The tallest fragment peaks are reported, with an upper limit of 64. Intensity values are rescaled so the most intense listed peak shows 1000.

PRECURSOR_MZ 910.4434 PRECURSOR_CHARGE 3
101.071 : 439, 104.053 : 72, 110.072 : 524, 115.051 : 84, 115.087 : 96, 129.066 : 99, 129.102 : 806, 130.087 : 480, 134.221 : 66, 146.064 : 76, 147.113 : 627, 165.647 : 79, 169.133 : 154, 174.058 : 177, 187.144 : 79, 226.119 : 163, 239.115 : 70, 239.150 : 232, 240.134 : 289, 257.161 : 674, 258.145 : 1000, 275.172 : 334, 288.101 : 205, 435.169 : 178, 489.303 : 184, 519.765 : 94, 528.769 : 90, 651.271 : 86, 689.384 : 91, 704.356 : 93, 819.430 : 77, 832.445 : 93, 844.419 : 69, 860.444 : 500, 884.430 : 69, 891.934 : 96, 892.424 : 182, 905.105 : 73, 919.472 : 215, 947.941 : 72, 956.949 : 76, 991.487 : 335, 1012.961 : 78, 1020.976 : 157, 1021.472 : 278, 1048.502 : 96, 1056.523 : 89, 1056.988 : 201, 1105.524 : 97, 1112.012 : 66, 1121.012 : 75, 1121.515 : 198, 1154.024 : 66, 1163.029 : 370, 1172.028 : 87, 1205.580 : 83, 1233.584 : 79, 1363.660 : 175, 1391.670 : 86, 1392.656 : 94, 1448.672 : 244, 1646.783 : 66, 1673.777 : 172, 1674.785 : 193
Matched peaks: 101.071 [Q immonium] | 104.053 [M immonium] | 110.072 [H immonium] | 115.051 [internal-GG] | 129.066 [internal-AG] | 129.102 [y1-H2O] | 130.087 [y1-NH3] | 146.064 [a1] | 147.113 [y1] | 174.058 [b1] | 226.119 [internal-PQ] | 239.115 [internal-HT] | 257.161 [y2-H2O] | 258.145 [y2-NH3] | 275.172 [y2] | 288.101 [b2] | 435.169 [b3] | 489.303 [y4] | 519.765 [y9-H2O++] | 528.769 [y9++] | 689.384 [y6] | 704.356 [b5] | 832.445 [a7] | 860.444 [b7] | 919.472 [y8] | 947.941 [b18-NH3++] | 991.487 [b8] | 1020.976 [b19++] | 1021.472 [b19++ iso1] | 1048.502 [b9] | 1056.523 [y9] | 1105.524 [b10] | 1112.012 [b21-H2O++] | 1121.012 [b21++] | 1121.515 [b21++ iso1] | 1163.029 [b22-NH3++] | 1233.584 [b11] | 1363.660 [a13] | 1391.670 [b13] | 1448.672 [b14] | 1673.777 [b16] | 1674.785 [b16 iso1]
Rank 1: (+42.01)-MNFLRGVMGGQSAGPQHTEAETIQK
Est. probability: 99%
Modifications: acetylation on the N-terminus
Calculated mass: 2728.3061 Da
Precursor mass error: +0.8 ppm
Bond coverage: 17 of 24
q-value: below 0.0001
Taxon: Mus musculus
Neutral mass: 2728.308 Da
Stretches of unproven order: L4-R5, G6-V7, S12-A13, P15-Q16, T18-E19, A20-E21, T22-I23

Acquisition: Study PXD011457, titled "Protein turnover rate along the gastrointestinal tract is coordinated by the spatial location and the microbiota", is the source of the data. Sample origin: Mus musculus. Conditions of this sample: fraction: SAX fraction pH 3. The enzyme used for digestion was trypsin. Ion dissociation was performed by HCD.